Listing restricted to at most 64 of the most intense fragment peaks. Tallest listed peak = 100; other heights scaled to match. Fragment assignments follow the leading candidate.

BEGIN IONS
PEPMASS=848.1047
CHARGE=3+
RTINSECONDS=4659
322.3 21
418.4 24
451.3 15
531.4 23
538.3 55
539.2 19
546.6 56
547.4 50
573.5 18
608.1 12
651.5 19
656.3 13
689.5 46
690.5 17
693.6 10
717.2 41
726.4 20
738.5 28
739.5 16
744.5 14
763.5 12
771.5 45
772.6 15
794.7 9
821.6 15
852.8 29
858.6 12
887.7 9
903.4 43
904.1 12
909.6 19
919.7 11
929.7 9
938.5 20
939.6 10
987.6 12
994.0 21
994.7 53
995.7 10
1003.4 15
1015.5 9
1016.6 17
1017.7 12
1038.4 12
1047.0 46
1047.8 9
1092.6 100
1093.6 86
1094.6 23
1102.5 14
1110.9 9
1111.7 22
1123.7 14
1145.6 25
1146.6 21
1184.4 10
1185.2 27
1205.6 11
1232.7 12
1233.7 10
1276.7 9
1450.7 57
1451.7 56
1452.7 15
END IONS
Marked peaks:
y2	322.3
b1	418.4
y3	451.3
b2	531.4
y4	538.3
y4 13C	539.2
y10^2	546.6
y5	651.5
b4	689.5
b4 13C	690.5
b10-H2O^2	717.2
b10^2	726.4
y6	738.5
y6 13C	739.5
b6	887.7
b14^2	903.4
y8	938.5
y8 13C	939.6
b16^2	1003.4
b7	1016.6
b7 13C	1017.7
b17^2	1047.0
y10	1092.6
y10 13C	1093.6
b8	1145.6
b8 13C	1146.6
b9	1232.7
b9 13C	1233.7
b10	1450.7
b10 13C	1451.7
Rank 1: [iTRAQ8plex]-LLGTPTEESW[Dioxidation]PGVTSISEFR (prob. 90%)
Calculated monoisotopic mass: 2541.2906 Da
Mass error: +0.7 ppm
Explained intensity: 62%
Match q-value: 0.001
Order not shown by the fragments: G3-T4, P5-T6, P11-G12, V13-T14, F19-R20

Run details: Taxon: Rattus rattus. Experimental condition: material: INS-1E insulinoma cells; strain: INS-1E. Digestion protease: trypsin. Fragment spectra were generated by CID and measured on LTQ Orbitrap Velos. Fragment masses are of low resolution, good to about 0.5 m/z.